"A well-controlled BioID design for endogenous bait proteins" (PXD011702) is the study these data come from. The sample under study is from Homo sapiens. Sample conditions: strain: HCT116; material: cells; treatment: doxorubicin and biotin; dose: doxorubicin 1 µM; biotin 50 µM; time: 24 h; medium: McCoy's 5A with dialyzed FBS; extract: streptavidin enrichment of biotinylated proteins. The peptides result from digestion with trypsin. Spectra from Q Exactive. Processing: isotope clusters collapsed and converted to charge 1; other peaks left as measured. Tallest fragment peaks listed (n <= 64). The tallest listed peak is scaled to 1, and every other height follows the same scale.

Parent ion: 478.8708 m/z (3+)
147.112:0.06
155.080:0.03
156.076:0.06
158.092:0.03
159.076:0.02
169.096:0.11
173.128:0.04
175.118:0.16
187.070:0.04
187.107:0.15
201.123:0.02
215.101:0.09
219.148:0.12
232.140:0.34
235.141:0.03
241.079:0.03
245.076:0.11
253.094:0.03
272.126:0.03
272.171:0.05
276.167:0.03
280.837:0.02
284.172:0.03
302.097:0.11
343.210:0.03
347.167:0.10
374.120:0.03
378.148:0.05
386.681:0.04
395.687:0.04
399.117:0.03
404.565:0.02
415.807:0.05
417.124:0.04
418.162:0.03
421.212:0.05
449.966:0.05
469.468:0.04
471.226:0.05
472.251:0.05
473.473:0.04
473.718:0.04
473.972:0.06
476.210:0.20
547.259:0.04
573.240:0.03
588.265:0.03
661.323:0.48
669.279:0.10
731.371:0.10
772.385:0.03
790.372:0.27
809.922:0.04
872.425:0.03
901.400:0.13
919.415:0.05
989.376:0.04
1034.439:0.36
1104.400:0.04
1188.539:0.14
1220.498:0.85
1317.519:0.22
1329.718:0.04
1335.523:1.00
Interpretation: VDGEDEEGKEDGR
P(correct): 0.99
Modifications: none
Molecular formula: C55H87N17O28
Explained intensity: 73%
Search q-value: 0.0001
Protein's organism: Homo sapiens
Stretches of unproven order: G8-K9
Peak assignments: y12 = 1335.523; y11 = 1220.498; y6 = 661.323; y9 = 1034.439; y2 = 232.140; y7 = 790.372; y12-H2O = 1317.519; y4 = 476.210; y1 = 175.118; a2 = 187.107; y8-H2O = 901.400; int. DGE = 302.097; int. ED = 245.076; y3 = 347.167; b2 = 215.101; y8 = 919.415; int. DGED = 417.124; int. GE = 187.070; y7 2+ = 395.687; y7-H2O 2+ = 386.681; y10-H2O 2+ = 573.240; int. EDE = 374.120; b3 = 272.126; y1-NH3 = 158.092; int. GE-CO = 159.076